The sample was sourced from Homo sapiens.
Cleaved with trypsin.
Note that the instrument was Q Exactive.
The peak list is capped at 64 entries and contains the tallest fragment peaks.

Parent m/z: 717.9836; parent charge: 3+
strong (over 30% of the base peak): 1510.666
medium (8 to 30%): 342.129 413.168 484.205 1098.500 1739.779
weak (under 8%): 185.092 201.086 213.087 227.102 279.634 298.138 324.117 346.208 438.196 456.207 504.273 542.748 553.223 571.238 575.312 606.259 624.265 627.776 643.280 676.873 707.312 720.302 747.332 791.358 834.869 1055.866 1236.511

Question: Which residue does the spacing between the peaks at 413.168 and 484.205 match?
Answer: Between the peaks lies a gap of 71.037, matching alanine (A), for which the residue mass is 71.037.

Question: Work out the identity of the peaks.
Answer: 346.208 (y3 +AQK); 504.273 (y5 +SA); 575.312 (y6 +A); 1098.500 (y10); 707.312 (y14^2); 1510.666 (y15 +P); 791.358 (y16^2 +A); 834.869 (y17^2 +S); 1739.779 (y18 +A); 213.087 (b2 +DP); 342.129 (b3 +E); 413.168 (b4 +A); 484.205 (b5 +A); 571.238 (b6 +S); 747.332 (y15-NH3^2); 324.117 (b3-H2O); 553.223 (b6-H2O); 624.265 (b7-H2O); 185.092 (a2); 456.207 (a5); 201.086 (int EA); 227.102 (int PE); 298.138 (int PEA)

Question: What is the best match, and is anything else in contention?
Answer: DPEAASAPGSGNPC(+57.02)HEASAAQK 99%

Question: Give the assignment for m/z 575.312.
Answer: The annotation at m/z 575.312 is y6, which stands for the last 6 residues (ASAAQK), charge 1+.

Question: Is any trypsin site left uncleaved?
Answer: There are none.